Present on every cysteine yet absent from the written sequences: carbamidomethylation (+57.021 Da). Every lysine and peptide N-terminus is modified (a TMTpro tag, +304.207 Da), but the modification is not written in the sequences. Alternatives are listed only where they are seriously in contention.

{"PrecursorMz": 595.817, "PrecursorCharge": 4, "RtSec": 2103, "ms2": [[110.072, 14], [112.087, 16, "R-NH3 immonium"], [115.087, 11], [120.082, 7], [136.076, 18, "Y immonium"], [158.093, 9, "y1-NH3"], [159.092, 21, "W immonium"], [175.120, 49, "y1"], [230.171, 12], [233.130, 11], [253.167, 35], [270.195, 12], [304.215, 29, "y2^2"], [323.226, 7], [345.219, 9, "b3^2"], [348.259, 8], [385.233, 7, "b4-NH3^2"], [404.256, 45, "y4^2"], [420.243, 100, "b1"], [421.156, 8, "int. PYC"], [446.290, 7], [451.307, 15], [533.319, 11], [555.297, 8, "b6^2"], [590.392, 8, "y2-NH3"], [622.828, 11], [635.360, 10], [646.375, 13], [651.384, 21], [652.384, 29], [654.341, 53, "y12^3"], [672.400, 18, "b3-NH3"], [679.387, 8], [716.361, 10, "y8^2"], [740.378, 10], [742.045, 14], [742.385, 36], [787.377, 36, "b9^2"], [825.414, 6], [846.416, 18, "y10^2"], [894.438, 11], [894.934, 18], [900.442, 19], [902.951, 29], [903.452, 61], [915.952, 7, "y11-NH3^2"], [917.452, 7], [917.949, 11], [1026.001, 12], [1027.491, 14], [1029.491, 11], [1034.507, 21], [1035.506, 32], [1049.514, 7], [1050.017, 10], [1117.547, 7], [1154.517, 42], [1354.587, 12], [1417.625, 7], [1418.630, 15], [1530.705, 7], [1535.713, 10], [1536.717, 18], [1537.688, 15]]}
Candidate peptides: {"DIRPYCYWDAEKR": 0.99}
Modifications: only the fixed ones
Theoretical neutral mass: 2379.2291 Da
Cleavages seen: 7 of 12
Protein: Aspartate aminotransferase, cytoplasmic (Got1, P05201)
Protein's organism: Mus musculus
Measured neutral mass: 2379.239 Da

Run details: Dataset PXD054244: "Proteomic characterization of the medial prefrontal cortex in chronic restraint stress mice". The sample was sourced from Mus musculus. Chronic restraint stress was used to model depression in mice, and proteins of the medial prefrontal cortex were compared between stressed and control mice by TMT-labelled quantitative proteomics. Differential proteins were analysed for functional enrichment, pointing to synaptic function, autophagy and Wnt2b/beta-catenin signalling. Experimental condition: material: medial prefrontal cortex. Proteolytic enzyme: trypsin. Measured on Orbitrap Fusion Lumos.